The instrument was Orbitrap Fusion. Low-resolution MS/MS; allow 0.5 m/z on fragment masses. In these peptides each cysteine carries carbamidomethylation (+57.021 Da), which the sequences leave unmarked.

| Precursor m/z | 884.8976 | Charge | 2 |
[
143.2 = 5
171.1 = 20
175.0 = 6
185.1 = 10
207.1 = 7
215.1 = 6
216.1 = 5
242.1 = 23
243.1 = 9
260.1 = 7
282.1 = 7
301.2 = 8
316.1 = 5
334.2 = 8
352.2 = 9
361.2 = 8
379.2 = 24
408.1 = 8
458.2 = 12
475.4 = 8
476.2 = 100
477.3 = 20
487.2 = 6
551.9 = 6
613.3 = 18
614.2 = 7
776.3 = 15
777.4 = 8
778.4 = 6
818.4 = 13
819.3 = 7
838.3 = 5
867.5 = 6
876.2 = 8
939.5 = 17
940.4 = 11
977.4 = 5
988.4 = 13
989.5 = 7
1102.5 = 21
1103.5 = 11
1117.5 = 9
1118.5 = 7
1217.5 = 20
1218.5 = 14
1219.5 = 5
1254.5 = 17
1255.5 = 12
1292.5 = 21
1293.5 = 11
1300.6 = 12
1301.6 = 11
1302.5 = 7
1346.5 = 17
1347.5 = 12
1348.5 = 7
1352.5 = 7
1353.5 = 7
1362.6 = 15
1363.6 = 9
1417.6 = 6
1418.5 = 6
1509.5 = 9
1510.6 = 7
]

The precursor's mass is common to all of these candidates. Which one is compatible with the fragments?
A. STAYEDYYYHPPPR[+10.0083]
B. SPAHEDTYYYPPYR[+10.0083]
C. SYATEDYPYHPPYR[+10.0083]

Answer A: STAYEDYYYHPPPR[+10.0083]. Tally of matched b and y ions: 14 for A, 2 for B and 7 for C.

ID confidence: 99%
Ion assignments: 171.1 b2-H2O, 185.1 y1, 242.1 b3-H2O, 260.1 b3, 282.1 y2, 361.2 y3-H2O, 379.2 y3, 458.2 y4-H2O, 476.2 y4, 477.3 y4 13C, 551.9 y8(2+), 613.3 y5, 614.2 y5 13C, 776.3 y6, 777.4 y6 13C, 939.5 y7, 940.4 y7 13C, 1102.5 y8, 1103.5 y8 13C, 1217.5 y9, 1218.5 y9 13C, 1293.5 b10, 1346.5 y10, 1347.5 y10 13C, 1509.5 y11, 1510.6 y11 13C